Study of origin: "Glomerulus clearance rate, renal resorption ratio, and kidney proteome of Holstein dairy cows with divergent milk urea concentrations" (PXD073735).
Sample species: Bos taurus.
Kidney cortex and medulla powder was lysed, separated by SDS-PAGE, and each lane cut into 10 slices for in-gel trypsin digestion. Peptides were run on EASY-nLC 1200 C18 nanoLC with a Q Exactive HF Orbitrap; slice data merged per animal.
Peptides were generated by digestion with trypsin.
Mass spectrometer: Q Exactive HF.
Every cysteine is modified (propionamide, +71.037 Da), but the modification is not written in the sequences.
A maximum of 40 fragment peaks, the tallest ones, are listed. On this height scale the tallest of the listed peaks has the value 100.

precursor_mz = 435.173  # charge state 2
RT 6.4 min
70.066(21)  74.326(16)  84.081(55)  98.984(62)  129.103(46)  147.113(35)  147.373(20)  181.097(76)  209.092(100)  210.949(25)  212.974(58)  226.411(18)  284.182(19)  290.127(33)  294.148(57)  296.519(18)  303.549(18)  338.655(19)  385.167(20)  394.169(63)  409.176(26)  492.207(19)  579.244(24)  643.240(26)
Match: EPSM(+15.99)DM(+15.99)K (prob. 0.99)
Monoisotopic mass: 868.3307 Da; Explained intensity: 45%; Cleavages seen: 4 of 6; Protein's organism: Bos taurus; Observed mass: 868.331 Da
Fragment matches: 70.07 (imm(P)); 84.08 (imm(K-NH3)); 129.10 (y1-H2O); 147.11 (y1); 209.09 (b2-H2O); 294.15 (y2); 409.18 (y3); 579.24 (y5-CH4SO); 643.24 (y5)